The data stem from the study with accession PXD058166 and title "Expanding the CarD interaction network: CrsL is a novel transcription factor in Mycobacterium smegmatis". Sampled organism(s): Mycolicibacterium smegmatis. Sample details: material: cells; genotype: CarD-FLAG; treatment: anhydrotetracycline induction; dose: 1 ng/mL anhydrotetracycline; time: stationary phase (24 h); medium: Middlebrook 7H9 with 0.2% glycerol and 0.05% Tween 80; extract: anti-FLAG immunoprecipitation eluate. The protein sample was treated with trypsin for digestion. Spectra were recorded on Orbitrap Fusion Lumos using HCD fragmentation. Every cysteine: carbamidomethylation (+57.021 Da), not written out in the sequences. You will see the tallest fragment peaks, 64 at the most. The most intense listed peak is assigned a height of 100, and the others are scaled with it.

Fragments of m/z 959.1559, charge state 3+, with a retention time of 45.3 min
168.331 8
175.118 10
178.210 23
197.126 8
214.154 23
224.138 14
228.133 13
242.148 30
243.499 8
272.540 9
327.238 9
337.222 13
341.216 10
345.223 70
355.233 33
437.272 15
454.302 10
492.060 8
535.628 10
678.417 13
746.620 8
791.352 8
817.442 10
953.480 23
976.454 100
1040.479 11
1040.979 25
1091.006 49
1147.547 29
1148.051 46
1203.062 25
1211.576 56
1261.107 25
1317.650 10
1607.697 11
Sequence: QLIVQLTQPGTYQTSCRPGMVGDGIR (confidence 90%)
Mods: only the fixed ones | Elemental formula: C122H203N37O39S2 | Monoisotopic mass: 2874.4480 Da | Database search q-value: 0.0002 | Organism: Mycolicibacterium smegmatis | Neutral mass: 2874.446 Da
Fragment assignments:
976.454	y18²⁺
345.223	y3
1211.576	y22²⁺
1091.006	y20²⁺
1148.051	y21²⁺ isotope
355.233	b3
242.148	b2
1147.547	y21²⁺
1261.107	y23²⁺
1203.062	y22-NH3²⁺
1040.979	y19²⁺ isotope
953.480	precursor-NH3³⁺
214.154	a2
437.272	b4-NH3
224.138	b2-H2O
337.222	b3-H2O
228.133	int VQ
678.417	b6-NH3
1040.479	y19²⁺
454.302	b4
175.118	y1
1317.650	y24²⁺
341.216	int IVQ
327.238	a3